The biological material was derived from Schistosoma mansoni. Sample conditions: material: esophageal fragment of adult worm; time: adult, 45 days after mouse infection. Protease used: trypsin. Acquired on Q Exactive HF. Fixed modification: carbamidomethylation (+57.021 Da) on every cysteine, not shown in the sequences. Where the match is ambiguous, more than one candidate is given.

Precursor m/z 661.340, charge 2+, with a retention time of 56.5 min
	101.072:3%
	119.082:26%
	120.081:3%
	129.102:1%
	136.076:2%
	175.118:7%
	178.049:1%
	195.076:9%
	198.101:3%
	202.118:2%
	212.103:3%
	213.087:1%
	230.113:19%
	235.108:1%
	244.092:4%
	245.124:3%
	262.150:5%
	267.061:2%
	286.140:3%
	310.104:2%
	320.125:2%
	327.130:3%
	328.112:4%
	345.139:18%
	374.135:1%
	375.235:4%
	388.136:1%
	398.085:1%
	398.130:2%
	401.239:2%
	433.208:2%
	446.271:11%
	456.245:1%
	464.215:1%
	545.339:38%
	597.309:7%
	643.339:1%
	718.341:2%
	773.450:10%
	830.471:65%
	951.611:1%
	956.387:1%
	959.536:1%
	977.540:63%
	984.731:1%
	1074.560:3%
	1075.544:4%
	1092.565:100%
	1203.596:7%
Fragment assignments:
- y1 +R, 175.118
- y2 +S, 262.150
- y3 +I, 375.235
- y4 +A, 446.271
- y5 +V, 545.339
- y7 +ID, 773.450
- y8 +G, 830.471
- y9 +F, 977.540
- y10 +D, 1092.565
- b2 +TQ, 230.113
- b3 +D, 345.139
- y2-NH3, 245.124
- y6-NH3, 643.339
- y9-H2O, 959.536
- y10-H2O, 1074.560
- y10-NH3, 1075.544
- y11-NH3, 1203.596
- b2-H2O, 212.103
- b2-NH3, 213.087
- b3-H2O, 327.130
- b3-NH3, 328.112
- a2, 202.118
- QD internal, 244.092
- GID internal, 286.140
- DFG internal, 320.125
- DFGI internal, 433.208
- imm. Q, 101.072
- imm. F, 120.081
Top hit: TQDFGIDVAISR
Estimated confidence: secure
Could also be: none found
Chemical formula: C57H92N16O20
Monoisotopic mass: 1320.6674 Da
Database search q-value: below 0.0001
Organism: Schistosoma mansoni
Measured neutral mass: 1320.665 Da